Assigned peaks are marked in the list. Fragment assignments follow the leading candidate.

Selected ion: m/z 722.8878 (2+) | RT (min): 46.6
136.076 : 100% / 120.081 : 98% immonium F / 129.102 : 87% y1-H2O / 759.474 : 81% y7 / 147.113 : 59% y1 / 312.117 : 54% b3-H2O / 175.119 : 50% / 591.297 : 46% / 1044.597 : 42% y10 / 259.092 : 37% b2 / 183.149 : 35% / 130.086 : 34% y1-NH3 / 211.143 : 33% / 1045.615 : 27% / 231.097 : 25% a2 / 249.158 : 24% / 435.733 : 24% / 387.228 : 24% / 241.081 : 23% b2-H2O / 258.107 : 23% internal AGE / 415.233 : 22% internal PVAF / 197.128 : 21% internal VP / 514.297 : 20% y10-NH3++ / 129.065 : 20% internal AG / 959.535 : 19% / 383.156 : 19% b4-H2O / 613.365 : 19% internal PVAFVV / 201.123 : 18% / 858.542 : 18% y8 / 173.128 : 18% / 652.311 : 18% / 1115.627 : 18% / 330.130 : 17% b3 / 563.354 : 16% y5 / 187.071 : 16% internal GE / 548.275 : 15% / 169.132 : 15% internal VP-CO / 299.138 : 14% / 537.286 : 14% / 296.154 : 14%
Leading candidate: EEAAGEVPVAFVVK - 0.99
Modifications: none | Formula: C66H105N15O21 | Calculated monoisotopic mass: 1443.7609 Da | Mass error: +0.1 ppm | Intensity explained: 60% | Backbone bonds with an ion: 7 of 13 | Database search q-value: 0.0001 | Order not shown by the fragments: G5-E6, P8-V9, A10-V13

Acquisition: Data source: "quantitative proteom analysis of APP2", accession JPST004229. The sample was prepared from Arabidopsis thaliana. The peptides come from proteins digested with trypsin. The instrument in this experiment was Orbitrap Exploris 480; ions were fragmented by HCD.